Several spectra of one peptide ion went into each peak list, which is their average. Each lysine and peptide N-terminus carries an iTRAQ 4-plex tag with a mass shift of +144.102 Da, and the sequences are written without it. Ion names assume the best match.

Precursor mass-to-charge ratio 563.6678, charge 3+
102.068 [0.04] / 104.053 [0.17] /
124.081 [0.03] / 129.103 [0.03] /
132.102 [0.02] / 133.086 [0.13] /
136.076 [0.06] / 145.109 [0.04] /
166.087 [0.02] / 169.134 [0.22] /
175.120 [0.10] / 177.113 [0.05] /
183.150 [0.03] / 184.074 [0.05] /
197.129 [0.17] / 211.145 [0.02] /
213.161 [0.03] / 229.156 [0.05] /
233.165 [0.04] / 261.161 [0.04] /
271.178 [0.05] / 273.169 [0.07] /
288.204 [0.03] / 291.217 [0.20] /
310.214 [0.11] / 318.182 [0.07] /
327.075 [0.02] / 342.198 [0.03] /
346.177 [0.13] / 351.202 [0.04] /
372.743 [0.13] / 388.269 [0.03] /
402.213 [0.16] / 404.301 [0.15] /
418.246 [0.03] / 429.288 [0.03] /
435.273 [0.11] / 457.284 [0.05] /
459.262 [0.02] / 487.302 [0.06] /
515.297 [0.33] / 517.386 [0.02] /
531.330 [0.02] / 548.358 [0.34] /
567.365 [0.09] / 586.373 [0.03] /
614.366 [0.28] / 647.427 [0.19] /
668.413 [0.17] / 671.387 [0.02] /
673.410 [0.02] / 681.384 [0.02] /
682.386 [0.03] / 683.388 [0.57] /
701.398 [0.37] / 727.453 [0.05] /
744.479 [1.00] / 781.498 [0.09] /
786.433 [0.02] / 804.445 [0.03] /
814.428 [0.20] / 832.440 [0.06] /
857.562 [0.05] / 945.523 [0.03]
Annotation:
- imm. M, 104.05
- tag ion, 145.11
- internal-PV-CO, 169.13
- y1, 175.12
- internal-LP-CO, 183.15
- internal-PV, 197.13
- internal-LP, 211.15
- internal-LV, 213.16
- internal-LF-CO, 233.17
- internal-LF, 261.16
- y2-NH3, 271.18
- b1, 273.17
- y2, 288.20
- internal-LPV, 310.21
- y6^2, 372.74
- b2, 402.21
- y3-NH3, 418.25
- y7^2, 429.29
- y3, 435.27
- internal-PVLF, 457.28
- a3, 487.30
- b3, 515.30
- y4-NH3, 531.33
- y4, 548.36
- a4, 586.37
- b4, 614.37
- y5, 647.43
- a5, 673.41
- b5-H2O, 683.39
- b5, 701.40
- y6-NH3, 727.45
- y6, 744.48
- a6, 804.45
- b6-H2O, 814.43
- b6, 832.44
- y7, 857.56
- b7, 945.52
Possible peptides:
1. QELVSMLPVLFLR (confidence 99%)
Molecular formula: C76[13C]3H133N18[15N]O19S; Theoretical neutral mass: 1687.9817 Da; Bond coverage: 12 of 12; Residues whose order the peaks leave open: none

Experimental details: The biological material was derived from Plasmodium falciparum. Ions fragmented via HCD.